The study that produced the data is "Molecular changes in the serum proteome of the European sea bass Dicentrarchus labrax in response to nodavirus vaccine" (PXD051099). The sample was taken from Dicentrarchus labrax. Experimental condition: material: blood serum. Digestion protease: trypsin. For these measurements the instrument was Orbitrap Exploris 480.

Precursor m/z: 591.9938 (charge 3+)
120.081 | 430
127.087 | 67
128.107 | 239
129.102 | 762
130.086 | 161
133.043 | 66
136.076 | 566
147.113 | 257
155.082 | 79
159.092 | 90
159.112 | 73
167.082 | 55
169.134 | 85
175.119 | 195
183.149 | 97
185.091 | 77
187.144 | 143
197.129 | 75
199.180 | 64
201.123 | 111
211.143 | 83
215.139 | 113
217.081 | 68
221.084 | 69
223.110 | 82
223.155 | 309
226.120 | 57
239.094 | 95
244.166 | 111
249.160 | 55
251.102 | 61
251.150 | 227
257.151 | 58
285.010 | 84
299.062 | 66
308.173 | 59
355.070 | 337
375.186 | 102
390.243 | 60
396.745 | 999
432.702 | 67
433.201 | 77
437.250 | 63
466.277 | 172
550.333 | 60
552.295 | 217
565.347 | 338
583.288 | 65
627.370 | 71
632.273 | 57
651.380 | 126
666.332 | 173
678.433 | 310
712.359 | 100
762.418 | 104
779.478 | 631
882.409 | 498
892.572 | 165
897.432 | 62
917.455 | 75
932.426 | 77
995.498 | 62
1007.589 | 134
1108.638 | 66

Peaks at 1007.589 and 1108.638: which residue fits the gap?
A gap of 101.049 fits threonine (T), residue mass 101.048.

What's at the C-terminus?
It is lysine (K).

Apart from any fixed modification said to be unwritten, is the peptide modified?
None.

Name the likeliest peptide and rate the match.
HIGPFNTDITLVYRK
Confidence: very high, 99%

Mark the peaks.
{"y1": 147.113, "y3": 466.277, "y4": 565.347, "y5": 678.433, "y6": 779.478, "y6++": 390.243, "y7": 892.572, "y8": 1007.589, "y9": 1108.638, "y13++": 762.418, "b2": 251.150, "b3": 308.173, "b5": 552.295, "b6": 666.332, "b8": 882.409, "b9": 995.498, "y1-H2O": 129.102, "y1-NH3": 130.086, "b7-H2O++": 375.186, "b8-H2O++": 432.702, "b8-NH3++": 433.201, "a2": 223.155, "internal-GP-CO": 127.087, "internal-GP": 155.082, "internal-IT-CO": 187.144, "internal-IT-H2O": 197.129, "internal-IT": 215.139, "internal-TD": 217.081, "imm(F)": 120.081, "imm(Y)": 136.076}

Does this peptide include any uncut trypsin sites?
missed=1; after R14.

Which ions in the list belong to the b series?
b2, b3, b5, b6, b8 and b9.

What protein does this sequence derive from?
C1q domain-containing protein (LOC127363984, A0A8P4FZY9), residues 92 to 106.